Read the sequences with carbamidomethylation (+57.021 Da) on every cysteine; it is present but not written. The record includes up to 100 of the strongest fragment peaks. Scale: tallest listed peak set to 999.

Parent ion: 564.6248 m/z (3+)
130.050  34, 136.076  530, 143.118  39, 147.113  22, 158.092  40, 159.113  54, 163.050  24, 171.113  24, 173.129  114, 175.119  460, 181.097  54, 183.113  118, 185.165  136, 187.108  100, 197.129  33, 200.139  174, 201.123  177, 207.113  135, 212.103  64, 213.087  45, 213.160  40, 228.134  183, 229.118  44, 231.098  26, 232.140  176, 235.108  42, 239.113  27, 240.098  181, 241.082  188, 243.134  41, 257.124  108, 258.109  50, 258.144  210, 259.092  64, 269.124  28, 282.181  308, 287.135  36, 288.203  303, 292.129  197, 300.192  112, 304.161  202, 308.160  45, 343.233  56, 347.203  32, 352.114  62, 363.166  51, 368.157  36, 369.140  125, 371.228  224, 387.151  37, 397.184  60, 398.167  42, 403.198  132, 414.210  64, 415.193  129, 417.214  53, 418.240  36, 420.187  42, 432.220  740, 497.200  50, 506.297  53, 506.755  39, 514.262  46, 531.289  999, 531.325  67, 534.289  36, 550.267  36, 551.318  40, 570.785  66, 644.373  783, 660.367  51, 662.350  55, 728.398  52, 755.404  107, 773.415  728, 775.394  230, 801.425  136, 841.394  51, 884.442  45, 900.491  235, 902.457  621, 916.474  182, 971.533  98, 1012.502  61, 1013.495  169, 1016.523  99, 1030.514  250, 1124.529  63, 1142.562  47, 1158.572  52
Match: ISVAYQQEELVQER
Certainty: 0.99
Mods: none
Calculated mass: 1690.8526 Da
Bonds covered: 12 of 13
Source protein: Titin (Ttn, A2ASS6)
Location: 11285-11298
Fragment annotation:
immonium Y	136.08
int. VA-CO	143.12
y1-NH3	158.09
int. SV-CO	159.11
int. VA	171.11
a2	173.13
y1	175.12
b2-H2O	183.11
int. LV-CO	185.17
int. SV	187.11
int. VQ-CO	200.14
b2	201.12
int. AY-CO	207.11
int. LV	213.16
int. VQ	228.13
int. EE-CO	231.10
int. AY	235.11
int. QE-H2O	240.10
int. EE-H2O	241.08
int. EL	243.13
int. QQ	257.12
int. QE	258.11
int. SVA	258.14
int. EE	259.09
b3-H2O	282.18
y2-NH3	287.14
int. YQ	292.13
b3	300.19
y2	304.16
a4	343.23
int. AYQ	363.17
int. QEE-H2O	369.14
b4	371.23
int. QEE	387.15
y3-H2O	414.21
y3-NH3	415.19
int. YQQ	420.19
y3	432.22
a5	506.30
y8-H2O²⁺	506.76
y4-NH3	514.26
y4	531.29
b5	534.29
y9-H2O²⁺	570.79
y5	644.37
b6	662.35
y6-H2O	755.40
y6	773.42
y7-H2O	884.44
y7	902.46
y8-H2O	1012.50
y8-NH3	1013.50
y8	1030.51
y9	1158.57

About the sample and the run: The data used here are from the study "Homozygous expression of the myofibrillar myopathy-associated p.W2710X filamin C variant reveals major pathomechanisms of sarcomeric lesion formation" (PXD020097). Source organism: Mus musculus. Experimental condition: material: soleus muscle fiber sarcoplasm, laser-microdissected; extract: tryptic digest. The enzyme used for digestion was trypsin. Note that the instrument was Q Exactive.